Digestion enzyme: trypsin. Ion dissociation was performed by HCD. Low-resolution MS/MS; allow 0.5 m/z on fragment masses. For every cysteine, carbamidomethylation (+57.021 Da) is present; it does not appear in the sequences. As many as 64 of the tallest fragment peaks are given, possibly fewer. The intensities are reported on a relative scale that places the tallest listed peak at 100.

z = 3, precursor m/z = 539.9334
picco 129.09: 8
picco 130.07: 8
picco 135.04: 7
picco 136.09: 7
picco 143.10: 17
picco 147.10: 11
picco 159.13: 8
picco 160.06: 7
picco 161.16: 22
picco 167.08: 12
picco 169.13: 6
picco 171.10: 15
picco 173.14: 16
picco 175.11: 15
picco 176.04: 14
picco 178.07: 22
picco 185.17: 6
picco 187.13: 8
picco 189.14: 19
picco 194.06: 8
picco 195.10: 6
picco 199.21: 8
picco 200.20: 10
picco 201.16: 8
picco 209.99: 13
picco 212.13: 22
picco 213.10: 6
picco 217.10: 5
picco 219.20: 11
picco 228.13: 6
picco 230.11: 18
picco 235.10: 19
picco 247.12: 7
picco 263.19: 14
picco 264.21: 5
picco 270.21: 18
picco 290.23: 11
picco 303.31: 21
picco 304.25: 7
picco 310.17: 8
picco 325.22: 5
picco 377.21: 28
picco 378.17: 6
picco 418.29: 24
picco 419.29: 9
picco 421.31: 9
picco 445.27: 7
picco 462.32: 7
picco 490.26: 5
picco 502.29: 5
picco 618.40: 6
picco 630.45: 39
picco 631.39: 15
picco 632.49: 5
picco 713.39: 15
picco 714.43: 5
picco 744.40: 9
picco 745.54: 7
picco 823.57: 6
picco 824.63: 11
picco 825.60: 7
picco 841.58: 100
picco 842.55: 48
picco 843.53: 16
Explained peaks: 147.10 -> y1 | 303.31 -> y2 | 418.29 -> y3 | 630.45 -> y5 | 744.40 -> y6 | 841.58 -> y7 | 421.31 -> y7++ | 189.14 -> b2 | 171.10 -> b2-H2O | 270.21 -> b3-H2O | 161.16 -> a2 | 419.29 -> y3 M+1 | 631.39 -> y5 M+1 | 842.55 -> y7 M+1
Suggested sequence: STVFDNLPNPDDRK
ID confidence: 99%
Mods: none
Formula: C69H108N20O25
Monoisotopic mass: 1616.7794 Da
Error: -0.7 ppm
Matched intensity: 42%
Cleavages seen: 7 of 13
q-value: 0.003
Residues whose order the peaks leave open: S1-T2, V3-L7, P10-D11